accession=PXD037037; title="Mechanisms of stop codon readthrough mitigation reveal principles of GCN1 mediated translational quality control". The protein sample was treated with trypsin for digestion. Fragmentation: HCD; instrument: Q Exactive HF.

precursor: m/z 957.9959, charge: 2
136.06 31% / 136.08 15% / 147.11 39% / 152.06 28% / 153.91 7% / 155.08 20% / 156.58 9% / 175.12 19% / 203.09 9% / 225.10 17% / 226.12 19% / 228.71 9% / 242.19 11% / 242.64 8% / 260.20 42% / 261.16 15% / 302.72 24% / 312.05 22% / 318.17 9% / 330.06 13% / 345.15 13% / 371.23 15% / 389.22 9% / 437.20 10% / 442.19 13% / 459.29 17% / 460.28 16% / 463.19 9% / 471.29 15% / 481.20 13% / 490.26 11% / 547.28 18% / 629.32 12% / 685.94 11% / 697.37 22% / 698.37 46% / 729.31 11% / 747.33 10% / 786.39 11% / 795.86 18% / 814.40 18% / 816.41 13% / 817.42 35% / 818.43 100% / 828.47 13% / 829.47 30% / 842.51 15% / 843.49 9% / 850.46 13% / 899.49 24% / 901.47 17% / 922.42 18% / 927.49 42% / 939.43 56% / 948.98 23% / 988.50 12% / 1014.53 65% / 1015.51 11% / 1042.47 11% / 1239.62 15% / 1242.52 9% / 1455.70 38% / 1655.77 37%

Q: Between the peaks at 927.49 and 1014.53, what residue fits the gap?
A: The spacing comes out at 87.04. That corresponds to serine (S), residue mass 87.03.

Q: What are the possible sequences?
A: TIREEGQISPQTDAQ[Deamidated]LK 98%

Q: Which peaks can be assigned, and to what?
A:
  147.11 y1
  260.20 y2
  460.28 y4
  901.47 y8
  988.50 y9
  629.32 b5
  814.40 b7
  927.49 b8
  1014.53 b9
  1239.62 b11
  1455.70 b13
  1655.77 b15
  242.19 y2-H2O
  371.23 y3-H2O
  786.39 y7-H2O
  547.28 b10-H2O^2
  899.49 a8
  948.98 parent-H2O^2
  442.19 internal-PQTD